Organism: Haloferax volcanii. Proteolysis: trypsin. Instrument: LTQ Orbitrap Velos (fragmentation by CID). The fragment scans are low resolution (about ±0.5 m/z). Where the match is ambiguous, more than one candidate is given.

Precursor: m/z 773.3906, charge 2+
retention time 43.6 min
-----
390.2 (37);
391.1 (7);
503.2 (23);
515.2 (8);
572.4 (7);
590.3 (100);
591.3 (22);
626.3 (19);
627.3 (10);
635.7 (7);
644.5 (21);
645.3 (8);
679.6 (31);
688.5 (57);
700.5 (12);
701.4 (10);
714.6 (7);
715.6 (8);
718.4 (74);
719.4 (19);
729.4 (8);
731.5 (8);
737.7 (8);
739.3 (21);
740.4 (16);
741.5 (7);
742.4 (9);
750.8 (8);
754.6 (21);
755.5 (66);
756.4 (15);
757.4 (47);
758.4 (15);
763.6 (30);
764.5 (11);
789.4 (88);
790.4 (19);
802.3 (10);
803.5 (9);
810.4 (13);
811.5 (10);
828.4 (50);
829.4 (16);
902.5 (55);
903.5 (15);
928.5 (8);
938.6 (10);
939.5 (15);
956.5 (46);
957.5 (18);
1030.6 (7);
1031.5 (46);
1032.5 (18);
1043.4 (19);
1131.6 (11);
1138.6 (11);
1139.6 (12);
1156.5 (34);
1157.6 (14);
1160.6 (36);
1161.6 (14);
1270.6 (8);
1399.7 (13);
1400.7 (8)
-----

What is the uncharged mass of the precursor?
Evaluating 2 × (m/z − 1.00728) gives 1544.767 Da.

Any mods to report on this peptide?
No modification to report.

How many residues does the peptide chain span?
It has 14 residues.

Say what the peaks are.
{"390.2": "y3", "503.2": "y4", "590.3": "y5", "718.4": "y6", "789.4": "y7", "902.5": "y8", "1031.5": "y9", "1160.6": "y10", "645.3": "y11^2", "688.5": "y12^2", "515.2": "b5", "757.4": "b7", "828.4": "b8", "956.5": "b9", "1043.4": "b10", "1156.5": "b11", "1399.7": "b13", "626.3": "b6-18", "739.3": "b7-18", "810.4": "b8-18", "939.5": "b9-17", "1138.6": "b11-18", "1139.6": "b11-17", "729.4": "a7", "928.5": "a9", "391.1": "y3 M+1", "591.3": "y5 M+1", "719.4": "y6 M+1", "758.4": "b7 M+1", "790.4": "y7 M+1", "829.4": "b8 M+1", "903.5": "y8 M+1", "957.5": "b9 M+1", "1032.5": "y9 M+1", "1157.6": "b11 M+1", "1161.6": "y10 M+1", "1400.7": "b13 M+1"}

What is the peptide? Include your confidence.
GLSQEELAQSLNEK [near certain]